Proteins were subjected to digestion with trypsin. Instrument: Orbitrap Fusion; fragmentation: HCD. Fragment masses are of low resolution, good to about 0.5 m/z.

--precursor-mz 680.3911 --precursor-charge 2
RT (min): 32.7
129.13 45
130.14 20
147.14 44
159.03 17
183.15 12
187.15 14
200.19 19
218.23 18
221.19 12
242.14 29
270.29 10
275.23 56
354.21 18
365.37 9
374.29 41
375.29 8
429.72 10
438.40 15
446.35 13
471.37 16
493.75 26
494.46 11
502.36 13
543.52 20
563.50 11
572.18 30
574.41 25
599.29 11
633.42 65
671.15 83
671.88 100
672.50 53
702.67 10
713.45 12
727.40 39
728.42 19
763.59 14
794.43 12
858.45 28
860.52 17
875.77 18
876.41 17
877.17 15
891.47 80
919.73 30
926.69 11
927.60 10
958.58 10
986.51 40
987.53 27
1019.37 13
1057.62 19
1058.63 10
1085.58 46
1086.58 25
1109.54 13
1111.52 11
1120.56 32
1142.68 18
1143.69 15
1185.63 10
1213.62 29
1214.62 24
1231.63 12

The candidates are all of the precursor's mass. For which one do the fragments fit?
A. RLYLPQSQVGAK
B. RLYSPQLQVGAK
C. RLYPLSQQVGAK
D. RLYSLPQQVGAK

Choose D, RLYSLPQQVGAK.

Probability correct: 99%
Peak labels: 671.15 [precursor-H2O^2] | 633.42 [b5] | 275.23 [y3] | 1085.58 [b9] | 129.13 [a1] | 147.14 [y1] | 374.29 [y4] | 986.51 [b8] | 727.40 [y7] | 1213.62 [b11] | 242.14 [a2] | 858.45 [b7] | 987.53 [b8 iso1] | 493.75 [b8^2] | 1086.58 [b9 iso1] | 1214.62 [b11 iso1] | 1057.62 [a9] | 728.42 [y7 iso1] | 200.19 [y2-H2O] | 1142.68 [b10] | 218.23 [y2] | 1143.69 [b10 iso1] | 502.36 [y5 or b4-H2O] | 713.45 [b6-NH3] | 429.72 [b7^2] | 1185.63 [y11-H2O or a11] | 270.29 [b2] | 958.58 [a8] | 375.29 [y4 iso1]